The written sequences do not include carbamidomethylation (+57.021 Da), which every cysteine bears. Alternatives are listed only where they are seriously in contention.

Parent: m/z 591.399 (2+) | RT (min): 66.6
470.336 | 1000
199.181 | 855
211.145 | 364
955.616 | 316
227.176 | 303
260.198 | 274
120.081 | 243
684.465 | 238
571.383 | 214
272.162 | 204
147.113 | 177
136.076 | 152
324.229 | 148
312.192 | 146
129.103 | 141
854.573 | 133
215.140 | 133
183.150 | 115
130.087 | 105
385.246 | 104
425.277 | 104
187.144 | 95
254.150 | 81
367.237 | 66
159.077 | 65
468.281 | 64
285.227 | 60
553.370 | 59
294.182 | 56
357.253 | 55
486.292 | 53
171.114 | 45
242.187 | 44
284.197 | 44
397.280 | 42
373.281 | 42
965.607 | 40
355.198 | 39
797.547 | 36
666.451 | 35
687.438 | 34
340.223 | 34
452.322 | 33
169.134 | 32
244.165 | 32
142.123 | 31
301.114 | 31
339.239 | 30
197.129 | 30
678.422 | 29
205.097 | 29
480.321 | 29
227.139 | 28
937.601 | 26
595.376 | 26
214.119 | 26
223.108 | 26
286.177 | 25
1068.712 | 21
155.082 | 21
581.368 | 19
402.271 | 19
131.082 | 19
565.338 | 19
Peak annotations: 147.113 (y1 +K), 260.198 (y2 +I), 373.281 (y3 +L), 470.336 (y4 +P), 571.383 (y5 +T), 684.465 (y6 +L), 797.547 (y7 +I), 854.573 (y8 +G), 955.616 (y9 +T), 1068.712 (y10 +L), 227.176 (b2 +IL), 385.246 (b4 +TG), 129.103 (y1-H2O), 130.087 (y1-NH3), 242.187 (y2-H2O), 452.322 (y4-H2O), 553.370 (y5-H2O), 666.451 (y6-H2O), 937.601 (y9-H2O), 367.237 (b4-H2O), 480.321 (b5-H2O), 199.181 (a2), 357.253 (a4), 131.082 (int(TG-CO)), 159.077 (int(TG)), 171.114 (int(GI)), 183.150 (int(PL-CO)), 187.144 (int(LT-CO)), 197.129 (int(LT-H2O)), 211.145 (int(PL)), 215.140 (int(LT)), 254.150 (int(LTG-H2O)), 272.162 (int(LTG)), 284.197 (int(GIL)), 294.182 (int(LTP-H2O)), 312.192 (int(LTP)), 324.229 (int(PLI)), 425.277 (int(ILTP))
Candidate: ILTGILTPLIK
Certainty: 0.99
Could also be: none found
Molecular formula: C57H104N12O14
Intensity explained: 83%
Cleavages seen: 10 of 10
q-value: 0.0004
Source protein: Signal recognition particle-docking protein FtsY (ftsY, A0A0B7GXF9)
Residues: 67-77
Neutral mass: 1180.783 Da
Order not fixed by the main ion series: none

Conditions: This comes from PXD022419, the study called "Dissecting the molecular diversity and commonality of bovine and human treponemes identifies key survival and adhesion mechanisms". Digest: trypsin. Data were collected on Q Exactive.